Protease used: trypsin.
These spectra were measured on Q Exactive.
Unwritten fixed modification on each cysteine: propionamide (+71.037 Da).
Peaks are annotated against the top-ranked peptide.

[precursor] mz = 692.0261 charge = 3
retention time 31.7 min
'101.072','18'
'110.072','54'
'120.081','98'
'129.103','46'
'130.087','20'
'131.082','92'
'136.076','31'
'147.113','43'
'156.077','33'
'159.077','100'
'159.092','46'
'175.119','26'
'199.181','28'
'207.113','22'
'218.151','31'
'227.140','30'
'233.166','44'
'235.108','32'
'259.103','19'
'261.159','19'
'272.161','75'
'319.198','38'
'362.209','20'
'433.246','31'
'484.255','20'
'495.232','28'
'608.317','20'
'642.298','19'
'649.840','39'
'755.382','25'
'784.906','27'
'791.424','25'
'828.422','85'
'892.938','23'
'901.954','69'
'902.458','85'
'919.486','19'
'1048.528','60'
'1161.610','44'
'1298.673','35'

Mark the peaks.
ion	m/z
y1	147.113
y2	218.151
y3	319.198
y8	791.424
y9	919.486
y10	1048.528
y11	1161.610
y12	1298.673
y12^2+	649.840
y15^2+	784.906
y16^2+	828.422
y17^2+	901.954
b2	159.077
b3	272.161
y1-H2O	129.103
y1-NH3	130.087
y9-NH3	902.458
a2	131.082
int. FS-CO	207.113
int. LF-CO	233.166
int. FS	235.108
int. SGN	259.103
int. LF	261.159
immonium Q	101.072
immonium H	110.072
immonium F	120.081

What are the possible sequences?
1. SALFSGNVHIEQGNSTLTAK: confident, 99%

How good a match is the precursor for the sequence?
Using the theoretical m/z of 692.0236, one obtains an error of +3.6 ppm.